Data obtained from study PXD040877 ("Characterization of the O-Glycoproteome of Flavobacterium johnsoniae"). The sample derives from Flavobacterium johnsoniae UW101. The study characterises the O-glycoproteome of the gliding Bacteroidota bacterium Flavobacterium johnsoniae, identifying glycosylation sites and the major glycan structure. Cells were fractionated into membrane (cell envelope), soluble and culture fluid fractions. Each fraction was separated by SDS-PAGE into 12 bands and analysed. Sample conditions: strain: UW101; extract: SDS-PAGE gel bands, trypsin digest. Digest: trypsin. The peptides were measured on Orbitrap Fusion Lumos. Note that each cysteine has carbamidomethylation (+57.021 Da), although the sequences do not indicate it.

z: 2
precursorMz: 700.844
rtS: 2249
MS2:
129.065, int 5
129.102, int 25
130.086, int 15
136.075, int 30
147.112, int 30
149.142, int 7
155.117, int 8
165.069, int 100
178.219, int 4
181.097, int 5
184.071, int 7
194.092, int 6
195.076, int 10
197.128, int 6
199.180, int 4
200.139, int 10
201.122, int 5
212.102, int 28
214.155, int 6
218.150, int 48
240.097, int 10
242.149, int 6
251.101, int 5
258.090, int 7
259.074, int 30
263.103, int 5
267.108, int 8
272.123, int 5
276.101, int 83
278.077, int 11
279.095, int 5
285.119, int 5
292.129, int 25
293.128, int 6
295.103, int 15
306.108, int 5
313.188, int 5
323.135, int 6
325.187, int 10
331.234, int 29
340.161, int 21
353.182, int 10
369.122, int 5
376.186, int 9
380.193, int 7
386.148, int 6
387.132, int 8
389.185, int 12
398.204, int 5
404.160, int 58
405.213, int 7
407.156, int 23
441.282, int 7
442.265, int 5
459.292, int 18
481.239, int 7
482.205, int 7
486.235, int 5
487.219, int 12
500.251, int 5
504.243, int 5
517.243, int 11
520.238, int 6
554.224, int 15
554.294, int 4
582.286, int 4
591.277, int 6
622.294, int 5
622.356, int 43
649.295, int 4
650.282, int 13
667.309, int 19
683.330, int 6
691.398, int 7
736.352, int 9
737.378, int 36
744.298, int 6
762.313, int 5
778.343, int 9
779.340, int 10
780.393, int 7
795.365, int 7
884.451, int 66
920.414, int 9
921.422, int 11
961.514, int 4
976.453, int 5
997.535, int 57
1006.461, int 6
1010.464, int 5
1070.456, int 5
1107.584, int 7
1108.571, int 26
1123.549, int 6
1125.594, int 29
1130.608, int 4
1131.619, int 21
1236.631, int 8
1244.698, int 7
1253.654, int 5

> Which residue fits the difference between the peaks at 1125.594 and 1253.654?
For a gap of 128.060, the match is glutamine (Q), with residue mass 128.059.

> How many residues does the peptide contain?
11 residues long.

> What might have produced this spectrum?
M[Oxidation]QQLFDYQIAK (99%)

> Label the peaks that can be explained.
ion	m/z
y1	147.112
y2	218.150
y3	331.234
y4	459.292
y5	622.356
y6	737.378
y7	884.451
y8	997.535
y9	1125.594
y10	1253.654
b2	276.101
b3	404.160
b4	517.243
b6	779.340
b8	1070.456
y1-H2O	129.102
y1-NH3	130.086
y2-H2O	200.139
y2-NH3	201.122
y4-H2O	441.282
y4-NH3	442.265
y9-H2O	1107.584
y9-NH3	1108.571
y9-H2O++	554.294
y10-NH3	1236.631
b2-CH4SO	212.102
b2-H2O	258.090
b2-NH3	259.074
b3-CH4SO	340.161
b3-H2O	386.148
b3-NH3	387.132
b6-NH3	762.313
b8-CH4SO	1006.461
int. QL-CO	214.155
int. QL	242.149
int. DY-CO	251.101
int. FD	263.103
int. DY	279.095
int. YQ	292.129
int. QIA	313.188
int. LFD	376.186
int. YQI	405.213
int. DYQ	407.156
int. QLFD	504.243
int. DYQI	520.238
int. FDYQ	554.224
imm(Y)	136.075

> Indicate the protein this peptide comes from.
Membrane protein YfhO (Fjoh_2424, A5FH64), residues 607 to 617.